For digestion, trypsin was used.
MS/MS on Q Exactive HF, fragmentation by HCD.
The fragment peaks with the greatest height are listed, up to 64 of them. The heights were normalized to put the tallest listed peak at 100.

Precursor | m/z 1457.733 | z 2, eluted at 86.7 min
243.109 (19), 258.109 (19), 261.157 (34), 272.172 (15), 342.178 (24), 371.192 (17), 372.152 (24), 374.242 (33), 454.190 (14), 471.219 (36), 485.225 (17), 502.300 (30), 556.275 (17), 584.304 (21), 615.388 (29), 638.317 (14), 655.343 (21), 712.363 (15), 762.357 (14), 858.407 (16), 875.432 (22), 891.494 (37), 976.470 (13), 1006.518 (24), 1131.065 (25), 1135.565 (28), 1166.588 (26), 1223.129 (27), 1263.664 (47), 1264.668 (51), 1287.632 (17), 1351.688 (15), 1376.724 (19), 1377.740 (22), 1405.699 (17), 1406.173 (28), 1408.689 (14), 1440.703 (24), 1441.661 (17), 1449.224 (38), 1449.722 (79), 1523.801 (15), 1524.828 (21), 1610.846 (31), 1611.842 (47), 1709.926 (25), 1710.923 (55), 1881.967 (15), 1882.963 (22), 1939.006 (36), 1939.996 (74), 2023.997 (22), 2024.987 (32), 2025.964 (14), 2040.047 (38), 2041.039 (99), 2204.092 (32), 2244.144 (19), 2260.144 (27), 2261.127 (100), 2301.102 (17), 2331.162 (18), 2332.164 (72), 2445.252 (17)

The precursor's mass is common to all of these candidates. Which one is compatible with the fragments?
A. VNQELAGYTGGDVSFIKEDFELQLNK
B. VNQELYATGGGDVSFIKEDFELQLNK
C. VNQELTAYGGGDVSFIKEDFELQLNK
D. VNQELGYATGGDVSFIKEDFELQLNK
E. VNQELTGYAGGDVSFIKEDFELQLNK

Result: A, VNQELAGYTGGDVSFIKEDFELQLNK.

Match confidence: very high, 99%
What each peak is: 261.157: y(2) | 342.178: b(3) | 371.192: internal-QEL | 372.152: internal-NQE | 374.242: y(3) | 454.190: b(4)-NH3 | 471.219: b(4) | 502.300: y(4) | 584.304: b(5) | 615.388: y(5) | 638.317: b(6)-NH3 | 655.343: b(6) | 712.363: b(7) | 858.407: b(8)-NH3 | 875.432: b(8) | 891.494: y(7) | 976.470: b(9) | 1006.518: y(8) | 1135.565: y(9) | 1263.664: y(10) | 1264.668: y(10) iso1 | 1376.724: y(11) | 1449.224: precursor-NH3²⁺ | 1449.722: precursor-NH3²⁺ iso1 | 1523.801: y(12) | 1610.846: y(13) | 1611.842: y(13) iso1 | 1709.926: y(14) | 1881.967: y(16) | 1882.963: y(16) iso1 | 1939.006: y(17) | 1939.996: y(17) iso1 | 2023.997: b(19) | 2024.987: b(19) iso1 | 2040.047: y(18) | 2260.144: y(20) | 2331.162: y(21)